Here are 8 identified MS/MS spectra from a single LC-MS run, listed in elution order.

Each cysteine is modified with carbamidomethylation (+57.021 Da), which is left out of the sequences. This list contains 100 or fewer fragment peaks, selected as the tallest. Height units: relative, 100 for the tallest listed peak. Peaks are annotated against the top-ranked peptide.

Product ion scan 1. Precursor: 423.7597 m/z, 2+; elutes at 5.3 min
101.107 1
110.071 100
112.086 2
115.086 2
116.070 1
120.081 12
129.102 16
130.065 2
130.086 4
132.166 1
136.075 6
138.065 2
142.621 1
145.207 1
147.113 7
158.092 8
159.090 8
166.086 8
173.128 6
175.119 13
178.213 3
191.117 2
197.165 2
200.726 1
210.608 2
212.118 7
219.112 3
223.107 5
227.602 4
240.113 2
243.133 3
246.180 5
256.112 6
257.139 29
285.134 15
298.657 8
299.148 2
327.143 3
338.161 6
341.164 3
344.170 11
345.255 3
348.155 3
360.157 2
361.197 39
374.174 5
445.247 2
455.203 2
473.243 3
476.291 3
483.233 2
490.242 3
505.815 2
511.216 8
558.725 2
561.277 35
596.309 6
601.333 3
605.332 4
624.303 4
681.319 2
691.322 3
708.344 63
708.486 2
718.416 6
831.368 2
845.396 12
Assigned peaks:
| m/z | ion |
|---|---|
| 129.10 | y1-H2O |
| 147.11 | y1 |
| 718.42 | y6 |
| 246.18 | y2 |
| 605.33 | y5 |
| 130.09 | y1-NH3 |
| 345.26 | y3 |
| 601.33 | b5 |
| 476.29 | y4 |
| 101.11 | a1 |
Best hit: KLEMVVK
Match probability: 90%
Not ruled out: -
PTMs: none
Chemical formula: C38H71N9O10S
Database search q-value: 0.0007
Neutral mass: 845.505 Da

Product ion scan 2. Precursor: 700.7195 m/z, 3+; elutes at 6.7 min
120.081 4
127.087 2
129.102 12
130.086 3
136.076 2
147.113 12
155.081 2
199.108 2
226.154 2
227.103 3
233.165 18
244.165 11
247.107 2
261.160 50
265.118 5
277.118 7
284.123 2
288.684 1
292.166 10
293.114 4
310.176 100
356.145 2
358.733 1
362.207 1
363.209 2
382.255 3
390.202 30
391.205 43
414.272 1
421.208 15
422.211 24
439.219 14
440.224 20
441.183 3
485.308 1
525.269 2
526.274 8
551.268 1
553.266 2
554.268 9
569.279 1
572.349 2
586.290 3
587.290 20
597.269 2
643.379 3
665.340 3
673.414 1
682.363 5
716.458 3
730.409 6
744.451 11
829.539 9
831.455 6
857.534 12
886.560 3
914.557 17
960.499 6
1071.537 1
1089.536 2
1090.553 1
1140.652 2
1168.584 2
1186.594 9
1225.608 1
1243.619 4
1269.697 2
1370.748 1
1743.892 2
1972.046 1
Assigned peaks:
| m/z | ion |
|---|---|
| 914.56 | b9 |
| 147.11 | y1 |
| 129.10 | y1-H2O |
| 857.53 | b8 |
| 244.17 | y2 |
| 744.45 | b7 |
| 292.17 | internal PPP |
| 1186.59 | y12 |
| 829.54 | a8 |
| 831.46 | y9 |
| 960.50 | y10 |
| 730.41 | y8 |
| 1243.62 | y13 |
| 130.09 | y1-NH3 |
| 886.56 | a9 |
| 643.38 | y7 |
| 716.46 | a7 |
| 382.26 | b3 |
| 1743.89 | b18 |
| 1168.58 | y12-H2O |
| 1089.54 | y11 |
| 1140.65 | b11 |
| 1269.70 | b12 |
| 356.15 | internal PEE |
| 226.15 | b2 |
| 284.12 | internal GPE |
| 414.27 | y4 |
| 673.41 | b6 |
| 288.68 | b5 2+ |
| 1071.54 | y11-H2O |
| 485.31 | y5 |
| 1370.75 | b13 |
| 1972.05 | y20 |
| 1225.61 | y13-H2O |
Best hit: KPRPPPALGPEETSASAGLPK
Match probability: 99%
Not ruled out: -
PTMs: none
Chemical formula: C93H154N26O29
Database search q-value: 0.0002
Neutral mass: 2099.137 Da

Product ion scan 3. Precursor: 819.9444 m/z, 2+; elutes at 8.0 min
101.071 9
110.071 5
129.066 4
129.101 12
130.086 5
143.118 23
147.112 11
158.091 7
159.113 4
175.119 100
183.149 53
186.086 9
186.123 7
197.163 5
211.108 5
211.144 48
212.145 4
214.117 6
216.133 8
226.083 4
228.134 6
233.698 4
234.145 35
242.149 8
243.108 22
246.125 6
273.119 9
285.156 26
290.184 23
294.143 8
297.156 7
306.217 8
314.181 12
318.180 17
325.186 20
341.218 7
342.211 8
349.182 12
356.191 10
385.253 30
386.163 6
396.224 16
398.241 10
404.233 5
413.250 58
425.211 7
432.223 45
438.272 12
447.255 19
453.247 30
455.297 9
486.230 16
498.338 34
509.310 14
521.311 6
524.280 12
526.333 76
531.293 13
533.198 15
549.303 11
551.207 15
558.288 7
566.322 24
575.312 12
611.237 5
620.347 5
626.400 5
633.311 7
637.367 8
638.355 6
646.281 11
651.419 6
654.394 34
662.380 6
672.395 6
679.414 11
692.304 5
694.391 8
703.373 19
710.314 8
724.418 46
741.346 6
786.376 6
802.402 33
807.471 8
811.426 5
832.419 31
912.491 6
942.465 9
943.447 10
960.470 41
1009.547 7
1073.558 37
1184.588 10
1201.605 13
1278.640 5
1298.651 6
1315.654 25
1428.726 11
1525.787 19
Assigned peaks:
| m/z | ion |
|---|---|
| 183.15 | a2 |
| 211.14 | b2 |
| 960.47 | y8 |
| 1073.56 | y9 |
| 234.15 | y2 |
| 832.42 | y7 |
| 453.25 | internal PLNQ |
| 1315.65 | y11 |
| 566.32 | b5 |
| 325.19 | internal PLN |
| 703.37 | y6 |
| 447.26 | y4 |
| 1525.79 | y13 |
| 1201.61 | y10 |
| 575.31 | y5 |
| 438.27 | b4 |
| 129.10 | y1-H2O |
| 549.30 | b5-NH3 |
| 147.11 | y1 |
| 1428.73 | y12 |
| 679.41 | b6 |
| 943.45 | y8-NH3 |
| 356.19 | internal LNQ |
| 1184.59 | y10-NH3 |
| 101.07 | immonium Q |
| 942.47 | y8-H2O |
| 807.47 | b7 |
| 216.13 | y2-H2O |
| 306.22 | b3-H2O |
| 694.39 | internal PLNQIQ |
| 558.29 | y5-NH3 |
| 651.42 | a6 |
| 386.16 | internal QEQ |
| 662.38 | b6-NH3 |
| 1298.65 | y11-NH3 |
| 130.09 | y1-NH3 |
| 811.43 | precursor-NH3 2+ |
| 212.15 | b2 iso1 |
Best hit: LPLNQIQEQQNVSK
Match probability: 99%
Not ruled out: -
PTMs: none
Chemical formula: C70H119N21O24
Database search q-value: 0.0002
Neutral mass: 1637.874 Da

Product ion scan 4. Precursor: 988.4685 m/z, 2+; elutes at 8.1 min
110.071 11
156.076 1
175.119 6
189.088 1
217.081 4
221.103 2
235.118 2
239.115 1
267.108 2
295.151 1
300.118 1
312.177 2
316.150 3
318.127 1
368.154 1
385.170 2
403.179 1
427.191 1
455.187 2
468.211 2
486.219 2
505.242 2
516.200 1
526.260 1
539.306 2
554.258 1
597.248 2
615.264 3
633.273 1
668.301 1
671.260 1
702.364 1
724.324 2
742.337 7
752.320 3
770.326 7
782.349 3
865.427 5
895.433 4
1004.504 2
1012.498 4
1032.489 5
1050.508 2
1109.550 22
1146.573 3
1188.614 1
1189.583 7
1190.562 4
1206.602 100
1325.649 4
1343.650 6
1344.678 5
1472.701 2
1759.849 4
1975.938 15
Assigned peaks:
| m/z | ion |
|---|---|
| 1206.60 | y9 |
| 1109.55 | y8 |
| 110.07 | immonium H |
| 742.34 | a7 |
| 770.33 | b7 |
| 1189.58 | y9-NH3 |
| 1343.65 | y10 |
| 175.12 | y1 |
| 865.43 | y6 |
| 217.08 | b2 |
| 1759.85 | y14 |
| 1012.50 | y7 |
| 316.15 | b3 |
| 782.35 | internal PPFYYN |
| 615.26 | b6-H2O |
| 752.32 | b7-H2O |
| 235.12 | internal HP |
| 1472.70 | y11 |
| 312.18 | y2 |
| 539.31 | y4 |
| 267.11 | internal EH |
| 385.17 | b4-H2O |
| 455.19 | internal STEH |
| 486.22 | b5-H2O |
| 505.24 | internal PPFY |
| 300.12 | internal STE-H2O |
| 633.27 | b6 |
| 403.18 | b4 |
| 702.36 | y5 |
| 554.26 | internal YYNI |
| 189.09 | a2 |
| 368.15 | internal TEH |
| 239.12 | internal EH-CO |
| 295.15 | y2-NH3 |
| 318.13 | internal STE |
Best hit: TDVSTEHPPFYYNIHR
Match probability: 99%
Not ruled out: -
PTMs: none
Chemical formula: C90H126N24O27
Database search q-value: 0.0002
Neutral mass: 1974.922 Da

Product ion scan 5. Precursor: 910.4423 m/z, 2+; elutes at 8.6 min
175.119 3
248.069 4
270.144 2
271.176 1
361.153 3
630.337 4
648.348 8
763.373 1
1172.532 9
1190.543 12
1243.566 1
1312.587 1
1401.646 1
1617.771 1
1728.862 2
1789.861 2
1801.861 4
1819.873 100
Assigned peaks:
| m/z | ion |
|---|---|
| 1819.87 | precursor |
| 1190.54 | y12 |
| 1172.53 | b11 |
| 648.35 | y6 |
| 248.07 | b2 |
| 630.34 | b5 |
| 175.12 | y1 |
| 361.15 | b3 |
| 1243.57 | b12 |
| 271.18 | y2-NH3 |
| 1312.59 | b13-H2O |
| 763.37 | y7 |
| 1401.65 | b14 |
Best hit: SCILRPGGSEDASAMLR
Match probability: 99%
Not ruled out: -
PTMs: only the fixed ones
Chemical formula: C73H126N24O26S2
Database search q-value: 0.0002
Neutral mass: 1818.870 Da

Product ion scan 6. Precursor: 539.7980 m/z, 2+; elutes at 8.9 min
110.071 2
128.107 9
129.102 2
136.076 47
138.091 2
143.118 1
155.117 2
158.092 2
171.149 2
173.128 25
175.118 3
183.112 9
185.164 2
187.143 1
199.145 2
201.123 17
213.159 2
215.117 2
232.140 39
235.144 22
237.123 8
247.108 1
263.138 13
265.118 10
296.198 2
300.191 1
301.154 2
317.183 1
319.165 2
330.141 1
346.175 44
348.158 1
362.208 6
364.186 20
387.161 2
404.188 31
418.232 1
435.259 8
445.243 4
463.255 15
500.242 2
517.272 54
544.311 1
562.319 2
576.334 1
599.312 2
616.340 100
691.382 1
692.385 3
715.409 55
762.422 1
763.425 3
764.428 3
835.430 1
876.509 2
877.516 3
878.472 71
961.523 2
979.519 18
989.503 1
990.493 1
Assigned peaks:
| m/z | ion |
|---|---|
| 616.34 | y6 |
| 878.47 | y8 |
| 715.41 | y7 |
| 517.27 | y5 |
| 136.08 | immonium Y |
| 346.18 | b3-H2O |
| 232.14 | y2 |
| 404.19 | y4 |
| 173.13 | a2 |
| 235.14 | internal YV-CO |
| 364.19 | b3 |
| 979.52 | y9 |
| 201.12 | b2 |
| 463.26 | b4 |
| 263.14 | internal YV |
| 265.12 | internal TY |
| 183.11 | b2-H2O |
| 435.26 | a4 |
| 237.12 | internal TY-CO |
| 362.21 | internal YVV |
| 445.24 | b4-H2O |
| 175.12 | y1 |
| 387.16 | y4-NH3 |
| 562.32 | b5 |
| 199.15 | internal VV |
| 500.24 | y5-NH3 |
| 185.16 | internal VI-CO |
| 171.15 | internal VV-CO |
| 158.09 | y1-NH3 |
| 213.16 | internal VI |
| 599.31 | y6-NH3 |
| 330.14 | y3-NH3 |
| 544.31 | b5-H2O |
| 247.11 | internal TY-H2O |
Best hit: VTYVVIGDGR
Match probability: 99%
Not ruled out: -
PTMs: none
Chemical formula: C48H79N13O15
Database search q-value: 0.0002
Neutral mass: 1077.581 Da

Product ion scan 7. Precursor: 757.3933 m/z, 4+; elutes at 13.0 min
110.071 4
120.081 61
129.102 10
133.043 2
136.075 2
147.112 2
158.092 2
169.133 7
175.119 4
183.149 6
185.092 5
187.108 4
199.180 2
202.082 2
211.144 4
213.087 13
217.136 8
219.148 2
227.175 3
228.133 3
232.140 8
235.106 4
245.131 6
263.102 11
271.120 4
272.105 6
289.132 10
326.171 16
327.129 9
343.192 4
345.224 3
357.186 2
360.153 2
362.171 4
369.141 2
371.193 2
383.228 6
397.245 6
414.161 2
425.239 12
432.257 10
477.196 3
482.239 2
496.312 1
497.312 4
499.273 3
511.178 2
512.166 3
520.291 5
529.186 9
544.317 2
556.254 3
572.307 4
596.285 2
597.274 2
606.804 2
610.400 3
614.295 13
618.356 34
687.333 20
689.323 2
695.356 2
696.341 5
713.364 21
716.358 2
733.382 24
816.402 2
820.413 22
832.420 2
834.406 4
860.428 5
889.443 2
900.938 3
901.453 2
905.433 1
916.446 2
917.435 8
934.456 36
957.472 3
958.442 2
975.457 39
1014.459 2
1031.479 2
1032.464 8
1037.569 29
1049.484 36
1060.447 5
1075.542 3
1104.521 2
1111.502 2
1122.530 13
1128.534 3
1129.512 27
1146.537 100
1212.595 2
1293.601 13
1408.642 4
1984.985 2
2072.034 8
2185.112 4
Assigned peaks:
| m/z | ion |
|---|---|
| 129.10 | y1-H2O |
| 217.14 | a2 |
| 2072.03 | y19 |
| 245.13 | b2 |
| 110.07 | immonium H |
| 2185.11 | y20 |
| 1075.54 | y10 |
| 957.47 | y17 2+ |
| 900.94 | y16 2+ |
| 1984.99 | y18 |
| 832.42 | y15 2+ |
| 1212.60 | y11 |
| 606.80 | y11 2+ |
| 147.11 | y1 |
| 689.32 | y6-NH3 |
| 905.43 | y8 |
Best hit: LMVQAADLLSAIHNSLHHGIQAQNDTTK
Match probability: 90%
Not ruled out: -
PTMs: none
Chemical formula: C129H212N40O42S
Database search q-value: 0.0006
Neutral mass: 3025.544 Da

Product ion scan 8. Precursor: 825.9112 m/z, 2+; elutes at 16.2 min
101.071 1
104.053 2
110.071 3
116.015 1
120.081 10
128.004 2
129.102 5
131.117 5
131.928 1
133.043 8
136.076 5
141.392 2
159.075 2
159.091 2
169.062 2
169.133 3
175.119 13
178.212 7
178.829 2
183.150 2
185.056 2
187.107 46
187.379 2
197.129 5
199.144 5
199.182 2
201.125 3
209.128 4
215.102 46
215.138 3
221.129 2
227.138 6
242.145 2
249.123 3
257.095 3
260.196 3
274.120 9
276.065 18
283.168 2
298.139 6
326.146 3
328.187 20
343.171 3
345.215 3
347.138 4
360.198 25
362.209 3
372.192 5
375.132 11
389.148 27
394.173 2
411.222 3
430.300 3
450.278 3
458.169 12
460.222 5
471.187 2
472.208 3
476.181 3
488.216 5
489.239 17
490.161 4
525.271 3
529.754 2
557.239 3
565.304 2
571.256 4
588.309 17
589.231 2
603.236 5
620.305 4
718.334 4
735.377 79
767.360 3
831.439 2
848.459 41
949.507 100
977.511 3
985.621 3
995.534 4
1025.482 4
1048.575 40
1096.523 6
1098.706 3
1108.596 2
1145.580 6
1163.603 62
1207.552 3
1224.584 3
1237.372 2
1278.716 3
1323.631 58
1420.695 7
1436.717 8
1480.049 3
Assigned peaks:
| m/z | ion |
|---|---|
| 949.51 | y8 |
| 735.38 | y6 |
| 1163.60 | y10 |
| 1323.63 | y11 |
| 215.10 | b2 |
| 187.11 | a2 |
| 848.46 | y7 |
| 1048.58 | y9 |
| 389.15 | internal LCD |
| 360.20 | y3 |
| 328.19 | b3 |
| 276.07 | internal CD |
| 588.31 | y5 |
| 489.24 | y4 |
| 175.12 | y1 |
| 375.13 | internal CDV |
| 120.08 | immonium F |
| 274.12 | internal LC |
| 1436.72 | y12 |
| 133.04 | immonium C(cam) |
| 460.22 | a4 |
| 488.22 | b4 |
| 197.13 | internal TI-H2O |
| 215.14 | internal TI |
| 476.18 | internal CDVT |
| 343.17 | y3-NH3 |
| 201.13 | internal VT |
| 362.21 | internal TIF |
| 831.44 | y7-NH3 |
| 101.07 | immonium Q |
Best hit: DVLCDVTIFVEGQR
Match probability: 99%
Not ruled out: -
PTMs: only the fixed ones
Chemical formula: C71H115N19O24S
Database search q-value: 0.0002
Neutral mass: 1649.808 Da

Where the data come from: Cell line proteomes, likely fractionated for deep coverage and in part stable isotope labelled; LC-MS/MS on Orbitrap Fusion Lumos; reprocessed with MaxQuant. The digesting enzyme was trypsin. Analysis was carried out on Orbitrap Fusion Lumos.